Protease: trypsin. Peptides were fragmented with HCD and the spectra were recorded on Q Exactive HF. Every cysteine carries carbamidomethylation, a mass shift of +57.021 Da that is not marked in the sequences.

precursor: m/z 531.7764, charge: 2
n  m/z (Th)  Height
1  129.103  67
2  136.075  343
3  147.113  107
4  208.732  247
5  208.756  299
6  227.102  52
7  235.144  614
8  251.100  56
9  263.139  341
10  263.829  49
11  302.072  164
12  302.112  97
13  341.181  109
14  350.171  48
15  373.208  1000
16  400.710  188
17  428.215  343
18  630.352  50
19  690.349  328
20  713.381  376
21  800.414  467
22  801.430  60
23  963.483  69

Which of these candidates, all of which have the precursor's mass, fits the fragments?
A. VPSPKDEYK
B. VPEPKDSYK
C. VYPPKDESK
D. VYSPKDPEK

(D)
b and y ions matched to peaks: 2 for A, 2 for B, 5 for C and 9 for D.

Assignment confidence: 0.99
Fragment matches:
| m/z | ion |
|---|---|
| 147.113 | y1 |
| 373.208 | y3 |
| 713.381 | y6 |
| 800.414 | y7 |
| 400.710 | y7++ |
| 963.483 | y8 |
| 263.139 | b2 |
| 350.171 | b3 |
| 690.349 | b6 |
| 129.103 | y1-H2O |
| 235.144 | a2 |
| 227.102 | internal PE |
| 251.100 | internal YS |
| 341.181 | internal PKD |
| 428.215 | internal SPKD |
| 136.075 | immonium Y |